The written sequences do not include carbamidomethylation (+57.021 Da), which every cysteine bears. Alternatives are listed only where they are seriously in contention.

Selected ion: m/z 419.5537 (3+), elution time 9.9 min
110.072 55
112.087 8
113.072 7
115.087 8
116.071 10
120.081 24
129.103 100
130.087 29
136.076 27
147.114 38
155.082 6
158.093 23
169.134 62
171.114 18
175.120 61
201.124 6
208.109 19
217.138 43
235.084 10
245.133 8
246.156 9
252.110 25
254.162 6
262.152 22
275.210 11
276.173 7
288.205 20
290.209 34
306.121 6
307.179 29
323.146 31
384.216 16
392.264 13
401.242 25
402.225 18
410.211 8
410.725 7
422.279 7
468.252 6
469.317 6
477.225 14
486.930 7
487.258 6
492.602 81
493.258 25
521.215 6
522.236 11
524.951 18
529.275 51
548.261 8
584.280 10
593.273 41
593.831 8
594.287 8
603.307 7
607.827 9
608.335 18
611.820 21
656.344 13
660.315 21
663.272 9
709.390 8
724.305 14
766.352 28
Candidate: NHAPGATDAFKK, probability 0.99
Modifications: none
Chemical formula: C55H85N17O17
Calculated monoisotopic mass: 1255.6309 Da
Backbone bonds with an ion: 8 of 11
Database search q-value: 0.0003
Protein: DnaJ homolog subfamily B member 14 (DNAJB14, Q8TBM8)
Protein's organism: Homo sapiens
Peak annotations: y1 147.114, y2 275.210, y3 422.279, y5 608.335, y6 709.390, b2 252.110, b3 323.146, b5 477.225, b6 548.261, y1-H2O 129.103, y1-NH3 130.087, b2-NH3 235.084, b3-NH3 306.121, imm(H) 110.072, imm(F) 120.081

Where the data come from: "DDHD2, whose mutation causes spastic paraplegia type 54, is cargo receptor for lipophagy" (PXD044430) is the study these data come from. Material from Homo sapiens was analysed. Proteolysis was carried out with trypsin. Acquired on Orbitrap Fusion Lumos with HCD.